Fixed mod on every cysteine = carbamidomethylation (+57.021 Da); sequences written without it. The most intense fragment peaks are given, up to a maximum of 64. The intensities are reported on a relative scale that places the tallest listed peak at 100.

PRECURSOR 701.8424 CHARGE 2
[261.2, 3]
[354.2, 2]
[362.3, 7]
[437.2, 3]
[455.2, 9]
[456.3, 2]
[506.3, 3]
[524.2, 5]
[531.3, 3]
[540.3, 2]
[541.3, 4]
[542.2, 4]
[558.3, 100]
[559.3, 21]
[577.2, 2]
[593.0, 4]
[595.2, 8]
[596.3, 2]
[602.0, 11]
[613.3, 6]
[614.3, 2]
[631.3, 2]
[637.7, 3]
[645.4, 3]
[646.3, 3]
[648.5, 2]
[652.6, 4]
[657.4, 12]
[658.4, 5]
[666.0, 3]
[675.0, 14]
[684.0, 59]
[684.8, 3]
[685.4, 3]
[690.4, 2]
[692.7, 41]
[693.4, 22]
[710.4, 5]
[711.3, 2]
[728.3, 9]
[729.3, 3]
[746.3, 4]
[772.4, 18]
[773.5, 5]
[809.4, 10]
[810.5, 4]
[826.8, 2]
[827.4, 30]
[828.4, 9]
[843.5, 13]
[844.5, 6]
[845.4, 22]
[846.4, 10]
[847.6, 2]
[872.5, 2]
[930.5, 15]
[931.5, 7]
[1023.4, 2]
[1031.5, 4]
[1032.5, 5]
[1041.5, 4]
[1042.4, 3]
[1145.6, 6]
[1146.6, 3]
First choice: EAGGGTSADVPVTNK
Match confidence: 99%
Mods: none | Precursor error: -2.4 ppm | Share of listed intensity explained: 69% | Neutral mass: 1401.670 Da | Order not shown by the fragments: E1-A2, P11-V12, N14-K15
Interpreted peaks: y5 at 558.3 | p-H2O²⁺ at 692.7 | b10-H2O at 827.4 | b10 at 845.4 | y5+i at 559.3 | y7 at 772.4 | y9 at 930.5 | y8 at 843.5 | y6 at 657.4 | y13²⁺ at 602.0 | b10+i at 846.4 | b10-H2O+i at 828.4 | b9-H2O at 728.3 | b6-H2O at 455.2 | y9+i at 931.5 | y3 at 362.3 | y8+i at 844.5 | y12 at 1145.6 | b8-H2O at 613.3 | y6+i at 658.4 | y7+i at 773.5 | b7-H2O at 542.2 | b12 at 1041.5 | b9 at 746.3 | y10 at 1031.5 | y5-NH3 at 541.3 | b9-H2O+i at 729.3 | b12+i at 1042.4 | y12+i at 1146.6 | y2 at 261.2 | b6-H2O+i at 456.3 | b8 at 631.3 | y5-H2O at 540.3 | b8-H2O+i at 614.3 | b5-H2O at 354.2

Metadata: The sample analysed here came from Magallana gigas. Experimental condition: material: gill mitochondria; extract: phosphoprotein-enriched mitochondrial proteins. The proteins had been digested by trypsin. Fragmentation by CID. Low-resolution MS/MS; allow 0.5 m/z on fragment masses.